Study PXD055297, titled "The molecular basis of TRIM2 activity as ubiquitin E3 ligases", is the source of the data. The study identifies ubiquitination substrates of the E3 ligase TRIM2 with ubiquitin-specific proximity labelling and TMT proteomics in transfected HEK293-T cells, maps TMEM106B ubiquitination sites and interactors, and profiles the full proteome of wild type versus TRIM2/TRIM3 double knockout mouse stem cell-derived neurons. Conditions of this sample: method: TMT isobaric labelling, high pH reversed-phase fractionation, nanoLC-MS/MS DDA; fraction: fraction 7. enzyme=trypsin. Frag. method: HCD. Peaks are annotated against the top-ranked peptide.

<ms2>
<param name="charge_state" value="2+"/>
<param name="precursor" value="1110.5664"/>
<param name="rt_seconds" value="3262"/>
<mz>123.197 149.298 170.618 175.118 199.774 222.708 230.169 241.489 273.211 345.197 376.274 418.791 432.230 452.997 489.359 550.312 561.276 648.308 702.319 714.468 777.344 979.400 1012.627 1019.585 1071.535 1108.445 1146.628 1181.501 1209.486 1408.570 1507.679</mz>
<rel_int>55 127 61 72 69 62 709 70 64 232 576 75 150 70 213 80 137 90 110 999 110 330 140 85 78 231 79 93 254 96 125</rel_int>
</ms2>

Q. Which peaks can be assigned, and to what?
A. y1 +K[TMT6plex] 376.274, y2 +L 489.359, y4 +PQ 714.468, b1 +[TMT6plex]-D 345.197, b2 +S 432.230, b3 +E 561.276, b4 +S 648.308, b5 +E 777.344, b7 +SD 979.400, b8 +E 1108.445, b9 +T 1209.486, a9 1181.501, intact tag 230.169

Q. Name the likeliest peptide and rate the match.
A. [TMT6plex]-DSESESDETPTVPQLK[TMT6plex]
Match confidence: secure, 99%